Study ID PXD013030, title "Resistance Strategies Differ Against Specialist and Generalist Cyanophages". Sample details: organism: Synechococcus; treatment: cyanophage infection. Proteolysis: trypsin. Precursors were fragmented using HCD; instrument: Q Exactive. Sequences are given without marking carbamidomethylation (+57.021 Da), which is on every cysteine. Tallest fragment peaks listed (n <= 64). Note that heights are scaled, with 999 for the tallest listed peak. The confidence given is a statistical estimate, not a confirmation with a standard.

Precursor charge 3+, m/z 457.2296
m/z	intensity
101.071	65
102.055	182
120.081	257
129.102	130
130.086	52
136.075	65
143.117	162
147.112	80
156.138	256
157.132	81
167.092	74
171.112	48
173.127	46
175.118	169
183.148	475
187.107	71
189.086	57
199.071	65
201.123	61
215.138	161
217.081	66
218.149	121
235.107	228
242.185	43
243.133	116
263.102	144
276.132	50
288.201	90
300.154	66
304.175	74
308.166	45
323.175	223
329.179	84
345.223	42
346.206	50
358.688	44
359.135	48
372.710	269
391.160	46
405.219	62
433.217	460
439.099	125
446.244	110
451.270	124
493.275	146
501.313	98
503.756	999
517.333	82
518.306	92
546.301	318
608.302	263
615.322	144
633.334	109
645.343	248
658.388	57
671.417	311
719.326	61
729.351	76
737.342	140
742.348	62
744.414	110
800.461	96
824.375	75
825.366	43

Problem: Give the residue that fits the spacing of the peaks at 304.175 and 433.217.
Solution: That is a gap of 129.042, so it matches glutamate (E) (residue mass 129.043).

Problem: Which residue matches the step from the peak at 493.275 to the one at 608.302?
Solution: The separation is 115.027, consistent with aspartate (D) at residue mass 115.027.

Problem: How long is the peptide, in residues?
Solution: Residue count: 11.

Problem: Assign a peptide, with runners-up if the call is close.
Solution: RFELSEDFQAK (99%)

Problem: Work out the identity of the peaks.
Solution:
- b3, 433.217
- b4, 546.301
- y5, 608.302
- imm(F), 120.081
- imm(E), 102.055
- y4, 493.275
- b5-H2O, 615.322
- y6, 737.342
- y1-H2O, 129.102
- y2, 218.149
- b5, 633.334
- a4, 518.306
- y3-NH3, 329.179
- y1, 147.112
- y7, 824.375
- b2, 304.175
- imm(Q), 101.071
- a3, 405.219
- y6-H2O, 719.326
- y2-NH3, 201.123
- y1-NH3, 130.086
- y3, 346.206
- int. DFQ, 391.160
- b5-H2O 2+, 308.166